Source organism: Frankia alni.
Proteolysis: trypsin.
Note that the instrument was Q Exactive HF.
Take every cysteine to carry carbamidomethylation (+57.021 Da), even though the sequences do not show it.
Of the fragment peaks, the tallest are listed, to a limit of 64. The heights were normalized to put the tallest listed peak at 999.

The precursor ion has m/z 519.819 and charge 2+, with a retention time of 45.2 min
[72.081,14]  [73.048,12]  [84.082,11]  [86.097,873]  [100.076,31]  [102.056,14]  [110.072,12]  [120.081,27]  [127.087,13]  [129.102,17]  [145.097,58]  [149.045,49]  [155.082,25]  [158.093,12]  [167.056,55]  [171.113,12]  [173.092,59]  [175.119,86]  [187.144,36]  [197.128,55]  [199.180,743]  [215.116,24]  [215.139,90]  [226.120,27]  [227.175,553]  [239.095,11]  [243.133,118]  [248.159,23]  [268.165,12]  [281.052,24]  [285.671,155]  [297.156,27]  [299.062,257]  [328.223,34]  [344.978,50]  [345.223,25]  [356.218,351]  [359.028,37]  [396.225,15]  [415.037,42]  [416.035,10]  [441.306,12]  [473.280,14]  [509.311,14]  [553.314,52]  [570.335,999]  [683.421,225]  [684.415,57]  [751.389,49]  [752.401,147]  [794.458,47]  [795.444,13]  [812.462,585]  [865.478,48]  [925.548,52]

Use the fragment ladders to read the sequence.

Precursor at m/z 519.819 and 2+, hence neutral mass 1037.623 Da.

y ions, from the C-terminus, starting at water plus a proton (19.018):
y1 175.119: +156.101 = R
y3 345.223: +170.104 = a gap, perhaps A + V, or G + L/I
y4 473.280: +128.057 = Q
y5 570.335: +97.055 = P
y6 683.421: +113.086 = L/I
y7 812.462: +129.041 = E
y8 925.548: +113.086 = L/I
From: last y ion; to: whole peptide (MH+); difference: 113.08 = L/I

b ions in order from the N-terminus, measured from a proton (1.007):
b2 227.175: +226.168 = maybe L/I + L/I
b3 356.218: +129.043 = E

What the steps support is LLELPQ{170.104}R; they leave the rest open. I and L are not distinguished.

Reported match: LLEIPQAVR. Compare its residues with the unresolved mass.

Gap 170.104 -> AV (170.106)
Total: 1037.623 Da calculated, 1037.623 Da from the precursor.

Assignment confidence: confident
Peak assignments: 72.081 immonium V, 86.097 immonium L/I, 102.056 immonium E, 158.093 y1-NH3, 171.113 int. AV, 175.119 y1, 199.180 a2, 215.139 int. LE-CO, 226.120 int. PQ, 227.175 b2, 243.133 int. LE, 285.671 y5++, 297.156 int. PQA, 328.223 a3, 345.223 y3, 356.218 b3, 396.225 int. PQAV, 473.280 y4, 553.314 y5-NH3, 570.335 y5, 683.421 y6, 794.458 y7-H2O, 812.462 y7, 925.548 y8